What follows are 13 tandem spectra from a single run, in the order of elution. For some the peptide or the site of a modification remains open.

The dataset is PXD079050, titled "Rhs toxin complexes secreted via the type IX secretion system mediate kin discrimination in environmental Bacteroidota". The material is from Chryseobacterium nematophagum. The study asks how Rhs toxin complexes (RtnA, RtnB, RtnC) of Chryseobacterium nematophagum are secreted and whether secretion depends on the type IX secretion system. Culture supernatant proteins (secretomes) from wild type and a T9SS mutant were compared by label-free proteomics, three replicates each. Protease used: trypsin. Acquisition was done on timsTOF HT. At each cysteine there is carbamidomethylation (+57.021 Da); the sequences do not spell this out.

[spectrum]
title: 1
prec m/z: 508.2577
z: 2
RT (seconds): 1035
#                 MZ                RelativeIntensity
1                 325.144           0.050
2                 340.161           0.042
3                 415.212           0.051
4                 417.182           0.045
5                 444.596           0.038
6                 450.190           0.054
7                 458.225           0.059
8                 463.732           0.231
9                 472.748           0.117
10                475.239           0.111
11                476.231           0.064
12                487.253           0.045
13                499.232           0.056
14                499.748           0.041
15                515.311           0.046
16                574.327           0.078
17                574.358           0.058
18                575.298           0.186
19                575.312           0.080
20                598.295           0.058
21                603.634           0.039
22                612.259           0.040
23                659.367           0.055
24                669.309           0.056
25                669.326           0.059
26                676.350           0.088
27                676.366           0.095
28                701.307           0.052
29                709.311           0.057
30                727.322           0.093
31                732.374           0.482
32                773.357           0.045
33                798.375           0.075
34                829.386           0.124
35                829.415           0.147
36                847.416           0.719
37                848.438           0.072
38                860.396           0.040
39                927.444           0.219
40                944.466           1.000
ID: APNGTVQ[+0.9840]EAK
Estimated confidence: probable
Annotated peaks:
340.16 → b4
415.21 → y8-H2O^2
458.23 → y4-H2O
463.73 → y9-H2O^2
476.23 → y4
499.75 → precursor-NH3^2
575.30 → y5
669.33 → b7
676.35 → y6
798.38 → b8
829.42 → y8-H2O
847.42 → y8
927.44 → y9-NH3
944.47 → y9

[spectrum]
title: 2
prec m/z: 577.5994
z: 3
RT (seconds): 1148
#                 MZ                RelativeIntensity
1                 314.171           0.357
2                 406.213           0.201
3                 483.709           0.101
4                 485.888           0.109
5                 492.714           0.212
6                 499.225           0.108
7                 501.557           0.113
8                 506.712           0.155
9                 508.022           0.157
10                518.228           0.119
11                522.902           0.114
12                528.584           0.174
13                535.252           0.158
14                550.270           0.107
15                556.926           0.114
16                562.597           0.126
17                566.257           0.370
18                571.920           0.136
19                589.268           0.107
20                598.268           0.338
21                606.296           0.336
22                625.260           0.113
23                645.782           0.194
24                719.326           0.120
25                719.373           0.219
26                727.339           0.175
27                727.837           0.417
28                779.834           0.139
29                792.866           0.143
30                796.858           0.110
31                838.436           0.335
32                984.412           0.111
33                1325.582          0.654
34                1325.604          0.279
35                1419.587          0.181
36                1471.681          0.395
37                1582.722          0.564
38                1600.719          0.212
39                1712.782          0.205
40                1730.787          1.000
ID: MQQKEDDHLAQ[+0.9840]MQK
Estimated confidence: likely
Runners-up: MQQKEDDHLAQMQ[+0.9840]K (unlikely)
Annotated peaks (best match):
314.17 → int(LAQ[+0.9840])
406.21 → y3
499.23 → b4-NH3
506.71 → b8^2
518.23 → y4-NH3
535.25 → y4
571.92 → precursor-NH3^3
589.27 → y5-NH3
606.30 → y5
719.37 → y6
727.34 → y12-H2O^2
727.84 → y12-NH3^2
1325.58 → b11
1325.60 → y11-H2O
1471.68 → y12
1582.72 → y13-NH3
1730.79 → precursor

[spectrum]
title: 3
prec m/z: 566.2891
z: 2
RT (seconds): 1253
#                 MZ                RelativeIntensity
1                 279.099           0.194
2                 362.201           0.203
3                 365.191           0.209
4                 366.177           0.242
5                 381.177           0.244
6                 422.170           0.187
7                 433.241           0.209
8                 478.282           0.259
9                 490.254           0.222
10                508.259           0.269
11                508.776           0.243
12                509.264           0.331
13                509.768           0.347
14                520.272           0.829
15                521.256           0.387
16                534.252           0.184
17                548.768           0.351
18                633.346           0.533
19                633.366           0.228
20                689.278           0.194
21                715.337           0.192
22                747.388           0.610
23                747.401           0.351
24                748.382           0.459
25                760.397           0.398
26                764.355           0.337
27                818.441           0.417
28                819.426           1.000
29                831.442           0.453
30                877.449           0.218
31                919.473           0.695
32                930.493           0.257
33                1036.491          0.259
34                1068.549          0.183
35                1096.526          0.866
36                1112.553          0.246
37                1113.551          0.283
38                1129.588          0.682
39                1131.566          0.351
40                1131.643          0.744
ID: NPTANISASQK as its M+1 isotope
Estimated confidence: possible
Runners-up: N[+0.9840]PTANISASQK (unlikely); NPTAN[+0.9840]ISASQK (unlikely)
Annotated peaks (best match):
362.20 → y3
366.18 → b4-H2O
433.24 → y4
508.78 → y10^2
520.27 → y5
633.37 → y6
747.40 → y7
818.44 → y8
919.47 → y9

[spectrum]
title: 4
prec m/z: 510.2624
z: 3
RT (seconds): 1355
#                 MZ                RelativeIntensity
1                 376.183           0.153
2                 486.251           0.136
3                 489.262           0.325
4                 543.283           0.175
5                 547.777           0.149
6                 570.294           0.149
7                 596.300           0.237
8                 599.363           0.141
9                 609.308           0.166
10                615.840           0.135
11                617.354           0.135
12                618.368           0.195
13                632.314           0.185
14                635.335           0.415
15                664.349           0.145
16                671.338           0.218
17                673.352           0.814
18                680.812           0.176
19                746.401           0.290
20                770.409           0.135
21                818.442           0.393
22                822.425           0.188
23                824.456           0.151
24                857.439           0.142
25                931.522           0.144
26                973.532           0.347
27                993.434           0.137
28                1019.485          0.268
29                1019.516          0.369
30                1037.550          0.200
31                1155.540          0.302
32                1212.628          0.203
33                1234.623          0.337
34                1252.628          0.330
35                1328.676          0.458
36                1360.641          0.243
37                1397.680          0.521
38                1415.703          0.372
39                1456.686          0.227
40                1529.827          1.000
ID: none found

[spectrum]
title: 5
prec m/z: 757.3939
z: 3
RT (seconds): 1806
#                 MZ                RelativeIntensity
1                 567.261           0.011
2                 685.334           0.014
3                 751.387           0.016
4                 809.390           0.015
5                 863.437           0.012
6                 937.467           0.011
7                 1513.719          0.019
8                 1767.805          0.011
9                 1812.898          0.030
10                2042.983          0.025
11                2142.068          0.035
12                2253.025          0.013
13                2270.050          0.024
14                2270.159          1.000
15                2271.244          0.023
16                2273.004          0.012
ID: KVETSVSGLTTTEKELN[+0.9840]GYGR
Estimated confidence: likely
Annotated peaks:
567.26 → y5
685.33 → y12^2
751.39 → precursor-H2O^3
809.39 → y7
863.44 → y16^2
937.47 → y8
1812.90 → y17
2042.98 → y19
2142.07 → y20
2270.16 → precursor

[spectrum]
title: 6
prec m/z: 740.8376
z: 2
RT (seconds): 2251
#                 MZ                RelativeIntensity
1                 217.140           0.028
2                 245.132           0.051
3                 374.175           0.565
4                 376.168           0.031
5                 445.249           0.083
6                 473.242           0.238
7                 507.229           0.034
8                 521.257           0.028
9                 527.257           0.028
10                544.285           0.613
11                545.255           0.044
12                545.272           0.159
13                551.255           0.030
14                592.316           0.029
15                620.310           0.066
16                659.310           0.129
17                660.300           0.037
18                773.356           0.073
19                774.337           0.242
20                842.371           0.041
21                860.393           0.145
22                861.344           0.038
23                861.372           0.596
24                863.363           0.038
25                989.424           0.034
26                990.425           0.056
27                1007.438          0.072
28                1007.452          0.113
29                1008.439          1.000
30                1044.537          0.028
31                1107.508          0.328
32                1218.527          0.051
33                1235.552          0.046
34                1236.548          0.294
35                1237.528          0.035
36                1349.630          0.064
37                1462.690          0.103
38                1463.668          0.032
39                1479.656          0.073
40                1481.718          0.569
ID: MIEVFSN[+0.9840]DPANSR
Estimated confidence: confident
Annotated peaks:
217.14 → a2
245.13 → b2
374.18 → b3
445.25 → a4
473.24 → b4
527.26 → y5-NH3
544.29 → y5
545.26 → y10-H2O^2
592.32 → a5
620.31 → b5
659.31 → y6
774.34 → y7
861.37 → y8
990.43 → y9-H2O
1008.44 → y9
1107.51 → y10
1218.53 → y11-H2O
1236.55 → y11
1349.63 → y12

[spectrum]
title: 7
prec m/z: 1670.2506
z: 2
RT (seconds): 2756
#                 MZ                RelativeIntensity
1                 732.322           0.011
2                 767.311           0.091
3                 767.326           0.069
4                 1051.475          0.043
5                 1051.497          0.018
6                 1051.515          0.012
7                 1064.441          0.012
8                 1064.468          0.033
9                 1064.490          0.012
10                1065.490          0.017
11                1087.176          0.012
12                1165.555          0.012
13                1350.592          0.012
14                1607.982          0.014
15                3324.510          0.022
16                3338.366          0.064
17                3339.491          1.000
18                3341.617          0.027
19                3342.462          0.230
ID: SFTTVCGGAGIPYNQDFESAATPSIPM[+15.9949]CTSR as its M+1 isotope
Estimated confidence: possible
Annotated peaks:
767.31 → y6
1051.50 → b11
1064.49 → y9
1065.49 → y9+i
1165.56 → y10

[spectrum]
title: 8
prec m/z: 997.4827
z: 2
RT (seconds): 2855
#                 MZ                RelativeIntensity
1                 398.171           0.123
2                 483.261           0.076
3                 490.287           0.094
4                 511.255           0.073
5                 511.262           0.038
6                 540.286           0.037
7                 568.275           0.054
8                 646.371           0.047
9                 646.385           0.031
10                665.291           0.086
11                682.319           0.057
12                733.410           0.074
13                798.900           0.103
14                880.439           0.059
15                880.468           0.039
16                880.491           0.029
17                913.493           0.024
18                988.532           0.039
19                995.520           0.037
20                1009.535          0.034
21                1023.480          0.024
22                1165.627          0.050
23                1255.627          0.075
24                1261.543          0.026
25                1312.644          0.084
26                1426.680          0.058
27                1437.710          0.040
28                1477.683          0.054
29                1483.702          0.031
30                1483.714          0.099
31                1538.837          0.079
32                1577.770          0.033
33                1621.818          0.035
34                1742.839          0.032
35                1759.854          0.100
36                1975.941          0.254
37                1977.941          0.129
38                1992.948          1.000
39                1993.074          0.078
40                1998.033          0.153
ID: YAYLGNGPYDFSGVTLQ[+0.9840]K
Estimated confidence: probable
Species: Chryseobacterium nematophagum
Annotated peaks:
398.17 → b3
483.26 → a4
490.29 → y4
511.26 → b4
540.29 → a5
568.28 → b5
646.37 → y6
665.29 → b6-NH3
682.32 → b6
733.41 → y7
798.90 → y15^2
880.44 → y16^2
880.47 → y8
1255.63 → y11
1261.54 → b11
1312.64 → y12
1426.68 → y13
1483.70 → y14
1742.84 → y16-NH3
1759.85 → y16

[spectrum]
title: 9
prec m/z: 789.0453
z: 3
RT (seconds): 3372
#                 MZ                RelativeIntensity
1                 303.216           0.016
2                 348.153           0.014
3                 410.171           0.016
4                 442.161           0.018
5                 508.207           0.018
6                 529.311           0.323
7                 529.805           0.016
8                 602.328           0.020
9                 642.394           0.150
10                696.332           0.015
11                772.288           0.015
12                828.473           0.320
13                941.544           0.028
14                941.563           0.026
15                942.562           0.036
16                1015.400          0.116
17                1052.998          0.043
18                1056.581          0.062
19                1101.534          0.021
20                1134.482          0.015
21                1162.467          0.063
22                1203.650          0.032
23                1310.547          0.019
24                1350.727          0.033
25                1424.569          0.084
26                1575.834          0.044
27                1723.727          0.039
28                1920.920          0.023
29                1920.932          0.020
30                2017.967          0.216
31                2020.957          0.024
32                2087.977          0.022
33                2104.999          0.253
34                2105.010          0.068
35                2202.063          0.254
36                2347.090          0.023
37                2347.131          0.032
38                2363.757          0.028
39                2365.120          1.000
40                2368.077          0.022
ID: YPSPDN[+0.9840]DPQFFDIWLPEKR
Estimated confidence: probable
Species: Chryseobacterium nematophagum
Annotated peaks:
303.22 → y2
348.15 → b3
410.17 → int(FFD)
529.31 → y4
602.33 → y9^2
642.39 → y5
772.29 → b7-H2O
828.47 → y6
941.56 → y7
1015.40 → b9
1053.00 → y17^2
1056.58 → y8
1101.53 → y18^2
1134.48 → a10
1162.47 → b10
1203.65 → y9
1350.73 → y10
1424.57 → b12
1575.83 → y12
1723.73 → b14
1920.92 → y15
2017.97 → y16
2087.98 → y17-NH3
2105.00 → y17
2202.06 → y18
2365.12 → precursor

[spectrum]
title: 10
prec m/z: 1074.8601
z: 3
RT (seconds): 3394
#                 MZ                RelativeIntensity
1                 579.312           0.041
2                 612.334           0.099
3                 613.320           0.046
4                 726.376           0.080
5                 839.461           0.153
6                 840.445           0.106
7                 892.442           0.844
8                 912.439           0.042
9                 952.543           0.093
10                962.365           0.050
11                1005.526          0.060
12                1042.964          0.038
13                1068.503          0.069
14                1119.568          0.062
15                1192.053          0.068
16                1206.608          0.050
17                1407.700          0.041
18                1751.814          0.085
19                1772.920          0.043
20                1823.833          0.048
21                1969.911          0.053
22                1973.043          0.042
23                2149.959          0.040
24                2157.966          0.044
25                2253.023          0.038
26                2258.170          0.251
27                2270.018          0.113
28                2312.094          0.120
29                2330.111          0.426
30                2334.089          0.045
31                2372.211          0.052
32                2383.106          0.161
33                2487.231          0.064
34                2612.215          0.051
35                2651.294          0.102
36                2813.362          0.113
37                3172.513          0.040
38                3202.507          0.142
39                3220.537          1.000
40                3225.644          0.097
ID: IEQQINILNADFAGTNSDASNIPSEFDAVK as its M+1 isotope
Estimated confidence: probable
Annotated peaks:
579.31 → y5
612.33 → b5
726.38 → b6
839.46 → b7
892.44 → y8
952.54 → b8
1005.53 → y9
1042.96 → y20^2
1119.57 → y10
1192.05 → y23^2
1206.61 → y11
1751.81 → y17
1969.91 → y19
2270.02 → y22
2312.09 → b22-H2O
2330.11 → b22
2383.11 → y23

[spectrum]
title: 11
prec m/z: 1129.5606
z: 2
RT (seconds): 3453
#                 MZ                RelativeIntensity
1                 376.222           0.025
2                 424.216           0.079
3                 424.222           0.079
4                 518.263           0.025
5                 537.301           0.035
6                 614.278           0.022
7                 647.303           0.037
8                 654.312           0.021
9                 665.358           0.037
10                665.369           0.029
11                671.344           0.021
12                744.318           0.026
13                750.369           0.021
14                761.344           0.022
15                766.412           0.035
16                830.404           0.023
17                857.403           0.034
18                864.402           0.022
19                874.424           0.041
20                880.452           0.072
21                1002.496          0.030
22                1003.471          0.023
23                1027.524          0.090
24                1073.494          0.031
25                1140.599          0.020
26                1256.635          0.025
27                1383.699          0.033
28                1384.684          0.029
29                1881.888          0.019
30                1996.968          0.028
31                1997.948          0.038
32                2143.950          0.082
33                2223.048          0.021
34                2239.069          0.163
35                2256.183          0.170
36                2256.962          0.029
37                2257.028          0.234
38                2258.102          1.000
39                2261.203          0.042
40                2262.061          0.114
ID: FLAADENIQDIFNTQIYNK as its M+1 isotope
Estimated confidence: likely
Runners-up: FLAADENIQ[+0.9840]DIFNTQIYNK (unlikely)
Species: Chryseobacterium nematophagum
Annotated peaks (best match):
424.22 → y3
518.26 → b5
537.30 → y4
647.30 → b6
665.36 → y5
744.32 → b7-NH3
761.34 → b7
766.41 → y6
857.40 → b8-NH3
874.42 → b8
880.45 → y7
1002.50 → b9
1027.52 → y8
1140.60 → y9
1383.70 → y11
1996.97 → b17

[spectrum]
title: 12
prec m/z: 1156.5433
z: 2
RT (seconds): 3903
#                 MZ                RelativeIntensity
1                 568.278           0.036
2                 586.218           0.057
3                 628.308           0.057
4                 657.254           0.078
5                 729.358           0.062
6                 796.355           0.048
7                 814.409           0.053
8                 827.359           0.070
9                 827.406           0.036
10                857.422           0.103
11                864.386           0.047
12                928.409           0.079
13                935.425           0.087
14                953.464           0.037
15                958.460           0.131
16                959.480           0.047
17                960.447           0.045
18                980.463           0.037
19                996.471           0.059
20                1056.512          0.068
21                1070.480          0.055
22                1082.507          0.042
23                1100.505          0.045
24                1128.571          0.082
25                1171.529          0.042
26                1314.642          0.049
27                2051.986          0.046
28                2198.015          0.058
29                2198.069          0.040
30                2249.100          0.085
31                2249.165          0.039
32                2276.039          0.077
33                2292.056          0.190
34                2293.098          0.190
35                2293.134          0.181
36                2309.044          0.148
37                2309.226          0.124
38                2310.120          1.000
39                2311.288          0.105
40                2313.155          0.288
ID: GSIFYN[+0.9840]N[+0.9840]SLWAVTGATGGGYFK
Estimated confidence: possible
Runners-up: GSIFYN[+0.9840]NSLWAVTGATGGGYFK as its M+1 isotope (unlikely); GSIFYNN[+0.9840]SLWAVTGATGGGYFK as its M+1 isotope (unlikely)
Annotated peaks (best match):
568.28 → b5
628.31 → y6
729.36 → y7
857.42 → y9
864.39 → y17-NH3^2
958.46 → y10
1128.57 → y12
1314.64 → y13

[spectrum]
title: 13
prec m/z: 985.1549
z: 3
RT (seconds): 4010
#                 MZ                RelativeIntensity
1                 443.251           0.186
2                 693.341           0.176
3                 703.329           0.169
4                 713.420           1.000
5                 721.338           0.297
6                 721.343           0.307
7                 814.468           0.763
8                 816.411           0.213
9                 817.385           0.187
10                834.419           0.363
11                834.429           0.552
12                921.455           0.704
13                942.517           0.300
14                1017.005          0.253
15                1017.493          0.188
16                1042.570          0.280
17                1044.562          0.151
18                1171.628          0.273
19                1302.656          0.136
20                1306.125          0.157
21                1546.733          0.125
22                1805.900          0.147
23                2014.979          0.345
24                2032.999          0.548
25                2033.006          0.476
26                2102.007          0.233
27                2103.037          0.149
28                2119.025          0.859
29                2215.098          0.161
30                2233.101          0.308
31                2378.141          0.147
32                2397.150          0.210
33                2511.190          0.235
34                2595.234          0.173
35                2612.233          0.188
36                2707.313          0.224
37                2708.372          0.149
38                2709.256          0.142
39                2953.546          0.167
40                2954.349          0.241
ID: DILTDYLSPEFIQ[+0.9840]DMQTQTPEQIVK
Estimated confidence: probable
Species: Chryseobacterium nematophagum
Annotated peaks:
443.25 → b4
693.34 → a6
703.33 → b6-H2O
713.42 → y6
721.34 → b6
814.47 → y7
816.41 → b7-H2O
834.43 → b7
921.46 → b8
942.52 → y8
1017.01 → y17^2
1171.63 → y10
1302.66 → y11
1546.73 → y13
2014.98 → y17-H2O
2033.00 → y17
2102.01 → y18-H2O
2215.10 → y19-H2O
2233.10 → y19
2378.14 → y20-H2O
2511.19 → y21
2595.23 → y22-NH3
2612.23 → y22
2707.31 → y23-H2O